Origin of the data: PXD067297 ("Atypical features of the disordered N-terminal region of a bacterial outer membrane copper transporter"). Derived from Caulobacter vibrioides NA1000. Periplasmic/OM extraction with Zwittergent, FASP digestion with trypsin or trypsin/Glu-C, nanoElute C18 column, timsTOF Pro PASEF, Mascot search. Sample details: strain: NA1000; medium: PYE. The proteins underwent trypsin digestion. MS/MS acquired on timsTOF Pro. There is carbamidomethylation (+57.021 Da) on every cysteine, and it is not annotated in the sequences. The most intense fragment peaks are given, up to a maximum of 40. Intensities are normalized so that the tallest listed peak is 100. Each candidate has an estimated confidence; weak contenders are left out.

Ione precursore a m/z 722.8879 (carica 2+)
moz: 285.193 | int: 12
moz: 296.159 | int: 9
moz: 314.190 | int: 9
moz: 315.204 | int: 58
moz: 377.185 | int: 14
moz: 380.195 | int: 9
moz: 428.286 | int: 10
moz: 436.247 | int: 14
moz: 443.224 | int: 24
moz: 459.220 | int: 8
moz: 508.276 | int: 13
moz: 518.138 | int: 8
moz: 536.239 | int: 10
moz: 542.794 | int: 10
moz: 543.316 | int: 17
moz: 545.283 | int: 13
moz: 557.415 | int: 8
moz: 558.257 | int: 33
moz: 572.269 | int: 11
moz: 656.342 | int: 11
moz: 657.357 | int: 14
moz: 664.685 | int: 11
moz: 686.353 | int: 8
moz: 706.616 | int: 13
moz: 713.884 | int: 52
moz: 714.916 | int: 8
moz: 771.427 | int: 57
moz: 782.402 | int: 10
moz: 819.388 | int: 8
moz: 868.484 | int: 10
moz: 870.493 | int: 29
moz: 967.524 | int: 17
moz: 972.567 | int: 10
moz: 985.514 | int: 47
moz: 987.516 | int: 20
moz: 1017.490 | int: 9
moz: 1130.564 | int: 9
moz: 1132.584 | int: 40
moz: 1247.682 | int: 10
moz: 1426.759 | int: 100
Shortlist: {"QALFDVDLDIPAK": 0.99}
Modified residues: none | Error: +0.2 ppm | Share of listed intensity explained: 55% | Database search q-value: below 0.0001 | Protein match: Phosphate import ATP-binding protein PstB (pstB, B8GYG4) | Protein's organism: Caulobacter vibrioides | Neutral mass: 1443.761 Da | Residues whose order the peaks leave open: Q1-L3, D7-L8, P11-K13
Interpreted peaks: y3 (315.20) | y7 (771.43) | p-H2O++ (713.88) | y9 (985.51) | y10 (1132.58) | b5-NH3 (558.26) | y8 (870.49) | b4-NH3 (443.22) | y5 (543.32) | y9-H2O (967.52) | a3 (285.19) | b6-H2O (656.34) | y4 (428.29) | b3-NH3 (296.16) | b10 (1130.56) | b9 (1017.49)